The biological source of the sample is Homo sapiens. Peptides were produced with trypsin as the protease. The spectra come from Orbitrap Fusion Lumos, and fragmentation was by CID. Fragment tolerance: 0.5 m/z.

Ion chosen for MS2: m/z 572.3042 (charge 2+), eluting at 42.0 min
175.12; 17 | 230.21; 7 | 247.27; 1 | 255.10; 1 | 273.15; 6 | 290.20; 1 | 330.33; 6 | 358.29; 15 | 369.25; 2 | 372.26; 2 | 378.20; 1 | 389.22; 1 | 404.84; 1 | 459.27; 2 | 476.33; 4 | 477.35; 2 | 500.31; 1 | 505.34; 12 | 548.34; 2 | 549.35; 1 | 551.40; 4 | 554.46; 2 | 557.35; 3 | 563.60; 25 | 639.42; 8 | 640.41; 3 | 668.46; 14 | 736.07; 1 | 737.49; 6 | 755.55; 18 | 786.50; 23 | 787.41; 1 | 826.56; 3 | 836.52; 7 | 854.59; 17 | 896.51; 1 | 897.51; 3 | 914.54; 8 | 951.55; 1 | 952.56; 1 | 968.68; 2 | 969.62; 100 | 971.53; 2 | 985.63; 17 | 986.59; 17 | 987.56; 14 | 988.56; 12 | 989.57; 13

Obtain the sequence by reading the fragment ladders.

Neutral mass 1142.594 Da (precursor m/z 572.3042, 2+).

y series read C-terminus first; origin at water plus a proton (19.018):
y1 175.12: +156.10 = R
y2 290.20: +115.08 = D
y? 476.33: +186.13 = a mass that would fit W, or A + D, or E + G, or S + V
y? 639.42: +163.09 = Y
y? 786.50: +147.08 = F
Delta (MH+ - last y): 357.10 = Q with the terminal +229.16

From a start of one proton (1.007), the b ions read from the N-terminal end:
b1 358.29: +357.28 = Q with the terminal +229.16
b2 505.34: +147.05 = F
b3 668.46: +163.12 = Y
b4 755.55: +87.09 = S
b5 854.59: +99.04 = V
b6 969.62: +115.03 = D
The last b ion falls 155.97 short of MH+ minus water, which corresponds to R

matched_peptide = (+229.16)-QFYSVDR; calculated_mass = 1142.592 Da.

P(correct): 99%
Peak identities:
- y1, 175.12
- y2, 290.20
- y4, 476.33
- y5, 639.42
- y6, 786.50
- b1, 358.29
- b2, 505.34
- b3, 668.46
- b4, 755.55
- b5, 854.59
- b6, 969.62
- y2-NH3, 273.15
- b4-H2O, 737.49
- b5-H2O, 836.52
- a1, 330.33
- a5, 826.56
- prec-H2O++, 563.60
- y6 isotope, 787.41